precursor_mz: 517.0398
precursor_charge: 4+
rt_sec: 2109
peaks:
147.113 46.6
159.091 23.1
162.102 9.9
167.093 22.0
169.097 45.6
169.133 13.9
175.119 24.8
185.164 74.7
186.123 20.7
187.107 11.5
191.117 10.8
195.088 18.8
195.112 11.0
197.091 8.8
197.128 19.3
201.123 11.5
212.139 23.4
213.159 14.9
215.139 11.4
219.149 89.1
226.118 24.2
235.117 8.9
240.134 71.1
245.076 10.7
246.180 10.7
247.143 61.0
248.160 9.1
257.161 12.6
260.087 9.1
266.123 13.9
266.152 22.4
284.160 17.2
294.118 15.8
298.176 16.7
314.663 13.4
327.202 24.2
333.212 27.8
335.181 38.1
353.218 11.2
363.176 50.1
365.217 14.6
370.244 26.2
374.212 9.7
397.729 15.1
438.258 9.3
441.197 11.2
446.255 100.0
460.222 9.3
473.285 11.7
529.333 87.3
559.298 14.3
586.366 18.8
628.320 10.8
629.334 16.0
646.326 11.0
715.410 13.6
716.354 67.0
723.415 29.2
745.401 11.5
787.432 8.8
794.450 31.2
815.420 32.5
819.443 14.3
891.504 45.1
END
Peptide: [Carbamidomethyl]-AKLSSGDVFVIPAGHPVSVK
Estimated confidence: low
Close rivals: AK[Carbamidomethyl]LSSGDVFVIPAGHPVSVK (very low)
These differ only in where the modification sits.
Explained peaks for the first candidate: 147.113 y1, 226.118 PAG internal, 240.134 b2-NH3, 246.180 y2, 257.161 b2, 260.087 SGD internal, 266.123 AGH internal, 284.160 PVS internal, 333.212 y3, 353.218 b3-NH3, 363.176 PAGH internal, 370.244 b3, 397.729 y8^2, 446.255 y9^2, 529.333 y5, 559.298 PAGHPV internal, 716.354 b7, 723.415 y7, 787.432 a8, 794.450 y8, 815.420 b8, 891.504 y9

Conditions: Peptides were produced with trypsin as the protease. Fragmentation = HCD.